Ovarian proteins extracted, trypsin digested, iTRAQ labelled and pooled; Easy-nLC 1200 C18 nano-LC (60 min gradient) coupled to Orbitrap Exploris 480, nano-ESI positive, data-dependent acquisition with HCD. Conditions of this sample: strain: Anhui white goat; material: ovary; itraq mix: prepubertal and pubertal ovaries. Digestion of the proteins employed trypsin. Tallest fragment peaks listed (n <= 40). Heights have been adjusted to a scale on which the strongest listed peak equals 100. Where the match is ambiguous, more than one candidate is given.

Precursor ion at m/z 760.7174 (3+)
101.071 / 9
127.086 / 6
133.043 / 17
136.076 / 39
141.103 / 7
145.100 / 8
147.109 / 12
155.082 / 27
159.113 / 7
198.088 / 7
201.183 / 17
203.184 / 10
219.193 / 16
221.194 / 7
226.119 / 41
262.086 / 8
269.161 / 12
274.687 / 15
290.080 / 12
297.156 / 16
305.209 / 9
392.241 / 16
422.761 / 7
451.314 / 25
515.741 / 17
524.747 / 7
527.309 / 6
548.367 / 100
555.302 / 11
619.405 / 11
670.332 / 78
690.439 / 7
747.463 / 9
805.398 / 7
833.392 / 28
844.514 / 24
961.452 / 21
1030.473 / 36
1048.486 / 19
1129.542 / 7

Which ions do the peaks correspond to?
y1 +K(+304.21) 451.314
y2 +P 548.367
y2(2+) 274.687
y3 +A 619.405
y4 +A 690.439
y5 +G 747.463
y6 +P 844.514
y6(2+) 422.761
b1 +(+304.21)-S 392.241
b2 +Y 555.302
b3 +D 670.332
b4 +Y 833.392
b5 +Q 961.452
b6 +S 1048.486
b6-H2O 1030.473
b7-H2O 1129.542
a2 527.309
a4 805.398
int. PG-CO 127.086
int. PG 155.082
int. PGA 226.119
int. C(+57.02)E-CO 262.086
int. C(+57.02)E 290.080
int. PGAA 297.156
imm Q 101.071
imm C(cam) 133.043
imm Y 136.076
tag ion 305.209

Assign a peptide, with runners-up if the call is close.
* (+304.21)-SYDYQSVC(+57.02)EPGAAPK(+304.21) - 0.99

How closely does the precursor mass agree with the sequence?
By calculation the m/z is 760.7191, which means an error of -2.2 ppm.

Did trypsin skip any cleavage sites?
It has none.